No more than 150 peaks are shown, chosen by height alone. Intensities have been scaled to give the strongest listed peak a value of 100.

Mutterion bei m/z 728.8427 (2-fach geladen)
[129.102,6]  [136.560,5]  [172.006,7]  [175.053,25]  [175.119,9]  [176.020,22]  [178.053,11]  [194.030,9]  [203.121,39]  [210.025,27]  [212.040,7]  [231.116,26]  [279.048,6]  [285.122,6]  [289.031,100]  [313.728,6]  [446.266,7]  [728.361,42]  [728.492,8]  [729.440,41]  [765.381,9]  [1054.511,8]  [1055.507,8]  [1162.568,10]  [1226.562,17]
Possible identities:
1. MVSSGTEATM[Oxidation]SAIR, 90%
Calculated monoisotopic mass: 1455.6698 Da
Matched intensity: 25%
Bond coverage: 4 of 13
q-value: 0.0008
Organism: Pseudomonas aeruginosa
Neutral mass: 1455.671 Da
Order taken from the database: M1-V2, S3-E7, A8-M10, S11-I13
Labelled peaks:
203.121,a2
231.116,b2
1226.562,y12
1162.568,y12-CH4SO
765.381,y7
175.119,y1
446.266,y4

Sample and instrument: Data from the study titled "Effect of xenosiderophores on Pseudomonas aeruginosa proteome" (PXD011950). Source organism: Pseudomonas aeruginosa PAO1. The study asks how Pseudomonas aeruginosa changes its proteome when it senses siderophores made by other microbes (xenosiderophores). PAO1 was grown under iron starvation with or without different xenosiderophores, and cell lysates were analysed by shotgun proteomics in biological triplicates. Protein cleavage by trypsin. The peptides were measured on Q Exactive.